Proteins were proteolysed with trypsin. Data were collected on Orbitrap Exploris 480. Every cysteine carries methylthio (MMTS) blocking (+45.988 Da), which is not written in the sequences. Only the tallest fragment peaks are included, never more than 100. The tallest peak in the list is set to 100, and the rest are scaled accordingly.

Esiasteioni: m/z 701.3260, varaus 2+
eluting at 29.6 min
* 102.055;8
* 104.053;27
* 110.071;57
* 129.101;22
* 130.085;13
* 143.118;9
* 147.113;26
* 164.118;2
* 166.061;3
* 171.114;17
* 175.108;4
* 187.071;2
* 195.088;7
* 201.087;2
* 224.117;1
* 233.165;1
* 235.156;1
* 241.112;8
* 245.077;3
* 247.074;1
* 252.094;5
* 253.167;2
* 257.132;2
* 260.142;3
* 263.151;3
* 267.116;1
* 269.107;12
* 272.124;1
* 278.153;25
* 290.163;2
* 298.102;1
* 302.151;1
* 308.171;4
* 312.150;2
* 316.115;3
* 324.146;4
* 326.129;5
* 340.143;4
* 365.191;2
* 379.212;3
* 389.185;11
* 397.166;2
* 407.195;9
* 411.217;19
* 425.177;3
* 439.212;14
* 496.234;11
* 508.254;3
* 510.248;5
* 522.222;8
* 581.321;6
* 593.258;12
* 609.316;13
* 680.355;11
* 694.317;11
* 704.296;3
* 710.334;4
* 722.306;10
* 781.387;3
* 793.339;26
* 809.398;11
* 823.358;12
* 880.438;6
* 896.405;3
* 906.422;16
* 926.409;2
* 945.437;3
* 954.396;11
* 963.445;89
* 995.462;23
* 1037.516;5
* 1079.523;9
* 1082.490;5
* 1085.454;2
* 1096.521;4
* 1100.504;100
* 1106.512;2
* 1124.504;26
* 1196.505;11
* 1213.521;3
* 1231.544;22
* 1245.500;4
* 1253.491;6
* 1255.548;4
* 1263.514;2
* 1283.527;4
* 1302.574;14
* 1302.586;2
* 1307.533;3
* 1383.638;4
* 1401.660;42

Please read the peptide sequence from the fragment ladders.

The precursor m/z of 701.3260 at charge 2+ translates to a neutral mass of 1400.637 Da.

y series | from C-terminus | start H2O + H+ (19.018):
y1 147.113: +128.095 = K
y2 278.153: +131.040 = M
y3 407.195: +129.042 = E
y4 522.222: +115.027 = D
y5 593.258: +71.036 = A
y6 722.306: +129.048 = E
y7 793.339: +71.033 = A
y8 906.422: +113.083 = L/I
y9 963.445: +57.023 = G
y10 1100.504: +137.059 = H
y11 1231.544: +131.040 = M
y12 1302.586: +71.042 = A
Spacing between the final y ion and MH+: 99.06 = V

Reading from the N-terminal end, the b series starts at a proton (1.007):
b2 171.114: +170.107 = a gap, perhaps A + V, or G + L/I
b3 302.151: +131.037 = M
b4 439.212: +137.061 = H
b5 496.234: +57.022 = G
b6 609.316: +113.082 = L/I
b7 680.355: +71.039 = A
b8 809.398: +129.043 = E
b9 880.438: +71.040 = A
b10 995.462: +115.024 = D
b11 1124.504: +129.042 = E
b12 1255.548: +131.044 = M
From the final b ion to the full peptide (MH+, water subtracted): 128.09 = K

With a calculated mass of 1400.643 Da, VAMHGLAEADEMK is the matched peptide. Caveat: nothing in these steps tells L from I.

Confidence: 0.99
Fragment annotation:
147.113: y(1)+
278.153: y(2)+
407.195: y(3)+
522.222: y(4)+
593.258: y(5)+
722.306: y(6)+
793.339: y(7)+
906.422: y(8)+
963.445: y(9)+
1100.504: y(10)+
1231.544: y(11)+
1302.586: y(12)+
171.114: b(2)+
302.151: b(3)+
439.212: b(4)+
496.234: b(5)+
609.316: b(6)+
680.355: b(7)+
809.398: b(8)+
880.438: b(9)+
995.462: b(10)+
1124.504: b(11)+
1255.548: b(12)+
129.101: y(1)-H2O+
130.085: y(1)-NH3+
260.142: y(2)-H2O+
389.185: y(3)-H2O+
704.296: y(6)-H2O+
945.437: y(9)-H2O+
1082.490: y(10)-H2O+
143.118: a(2)+
411.217: a(4)+
581.321: a(6)+
187.071: int AD
195.088: int HG
201.087: int AE
241.112: int MH-CO
245.077: int DE
269.107: int MH
272.124: int AEA
298.102: int EAD-H2O
308.171: int HGL
316.115: int EAD
326.129: int MHG
340.143: int AMH
379.212: int HGLA
397.166: int AMHG
102.055: immonium E
104.053: immonium M
110.071: immonium H